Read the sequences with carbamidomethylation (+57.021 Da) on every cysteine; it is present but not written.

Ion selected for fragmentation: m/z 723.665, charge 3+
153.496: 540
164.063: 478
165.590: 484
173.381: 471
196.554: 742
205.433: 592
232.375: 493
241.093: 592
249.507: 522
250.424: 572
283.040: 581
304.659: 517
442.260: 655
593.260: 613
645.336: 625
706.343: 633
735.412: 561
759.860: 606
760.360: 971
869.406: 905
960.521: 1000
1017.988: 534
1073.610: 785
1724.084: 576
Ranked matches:
1. NPDDPRDYIDVYLGEMEK - uncertain, 60%
Labelled peaks:
- 593.26: y_5
- 706.34: y_6
- 869.41: y_7

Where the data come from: The sample analysed here came from Sparus aurata. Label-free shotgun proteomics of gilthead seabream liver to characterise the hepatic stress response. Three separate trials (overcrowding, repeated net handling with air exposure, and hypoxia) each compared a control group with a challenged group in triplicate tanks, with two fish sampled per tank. The sample: material: liver; trial: net handling; time: 45 days. The sample was digested using trypsin. Acquisition was done on Q Exactive.